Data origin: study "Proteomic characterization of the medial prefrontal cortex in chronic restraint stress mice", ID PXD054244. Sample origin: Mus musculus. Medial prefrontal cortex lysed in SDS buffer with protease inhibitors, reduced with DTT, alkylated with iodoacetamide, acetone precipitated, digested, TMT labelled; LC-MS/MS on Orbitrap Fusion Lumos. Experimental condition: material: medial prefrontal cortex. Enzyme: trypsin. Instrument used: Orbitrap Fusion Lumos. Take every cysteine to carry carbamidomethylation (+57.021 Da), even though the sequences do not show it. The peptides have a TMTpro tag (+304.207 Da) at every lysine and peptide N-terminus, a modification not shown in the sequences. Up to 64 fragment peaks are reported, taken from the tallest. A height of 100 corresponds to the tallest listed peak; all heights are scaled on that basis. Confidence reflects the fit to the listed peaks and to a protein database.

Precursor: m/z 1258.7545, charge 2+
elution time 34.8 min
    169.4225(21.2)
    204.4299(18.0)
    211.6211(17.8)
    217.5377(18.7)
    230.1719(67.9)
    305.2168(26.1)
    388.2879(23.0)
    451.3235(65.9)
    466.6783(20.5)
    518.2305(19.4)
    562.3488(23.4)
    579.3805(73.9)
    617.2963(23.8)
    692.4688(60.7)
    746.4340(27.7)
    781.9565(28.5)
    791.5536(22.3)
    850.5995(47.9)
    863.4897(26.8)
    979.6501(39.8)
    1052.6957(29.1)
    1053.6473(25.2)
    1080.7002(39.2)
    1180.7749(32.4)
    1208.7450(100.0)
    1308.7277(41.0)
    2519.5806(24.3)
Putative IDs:
1. LKETQPGEAYVIQK - 99%
Precursor mass error: +4.5 ppm; Explained intensity: 68%; Cleavages seen: 10 of 13; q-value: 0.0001; Protein match: Microtubule-associated protein 1B (Map1b, P14873); Protein positions: 864-877; Protein's organism: Mus musculus; Order taken from the database: L1-K2, P6-E8
Peak labels:
* 451.3235 = y1+
* 579.3805 = y2+
* 692.4688 = y3+
* 1308.7277 = y9+
* 850.5995 = b2+
* 979.6501 = b3+
* 1080.7002 = b4+
* 1208.7450 = b5+
* 746.4340 = b8++
* 781.9565 = b9++
* 863.4897 = b10++
* 562.3488 = y2-NH3+
* 1052.6957 = a4+
* 617.2963 = PGEAYV internal
* 305.2168 = intact tag